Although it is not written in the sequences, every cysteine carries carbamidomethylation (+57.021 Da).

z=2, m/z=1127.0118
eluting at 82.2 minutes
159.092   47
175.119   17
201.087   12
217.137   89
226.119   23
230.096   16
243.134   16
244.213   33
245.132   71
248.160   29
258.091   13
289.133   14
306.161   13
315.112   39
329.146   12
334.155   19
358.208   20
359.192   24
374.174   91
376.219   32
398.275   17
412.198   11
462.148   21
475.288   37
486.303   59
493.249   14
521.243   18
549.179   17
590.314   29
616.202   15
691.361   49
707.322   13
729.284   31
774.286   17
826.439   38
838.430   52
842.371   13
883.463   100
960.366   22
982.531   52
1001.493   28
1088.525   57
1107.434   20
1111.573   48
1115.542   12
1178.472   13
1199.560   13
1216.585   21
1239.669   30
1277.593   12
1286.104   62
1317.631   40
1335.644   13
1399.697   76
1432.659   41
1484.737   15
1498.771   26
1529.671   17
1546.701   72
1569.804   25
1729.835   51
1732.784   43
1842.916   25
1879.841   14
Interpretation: MLEFWNDTQSYFTDVQTK
Chance of being right: 99%
Calculated monoisotopic mass: 2252.0096 Da
Error: -0.2 ppm
Share of listed intensity explained: 50%
Backbone bonds with an ion: 15 of 17
Protein: Alpha-1,4 glucan phosphorylase (EHI_138380, C4M3I0)
Residues: 87-104
Protein's organism: Entamoeba histolytica
Order not fixed by the main ion series: M1-L2, T17-K18
Identified fragments: 159.09 [imm W], 217.14 [a2+], 243.13 [internal LE], 245.13 [b2+], 248.16 [y2+], 306.16 [internal FW-CO], 334.16 [internal FW], 358.21 [y3-H2O+], 359.19 [y3-NH3+], 374.17 [b3+], 376.22 [y3+], 475.29 [y4+], 493.25 [a4+], 521.24 [b4+], 590.31 [y5+], 691.36 [y6+], 707.32 [b5+], 838.43 [y7+], 1001.49 [y8+], 1088.53 [y9+], 1199.56 [y10-NH3+], 1216.59 [y10+], 1317.63 [y11+], 1432.66 [y12+], 1529.67 [y13-NH3+], 1546.70 [y13+], 1732.78 [y14+], 1879.84 [y15+]

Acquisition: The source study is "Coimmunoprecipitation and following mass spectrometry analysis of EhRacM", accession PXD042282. The sample material stems from Entamoeba histolytica HM-1:IMSS. Experimental condition: strain: HM-1:IMSS; material: trophozoites; genotype: empty vector (pEhEx-HA mock); treatment: DSP crosslinking; medium: BIS medium; extract: anti-HA co-immunoprecipitation eluate. Proteins were subjected to digestion with trypsin. Analysis was carried out on Orbitrap Fusion Lumos.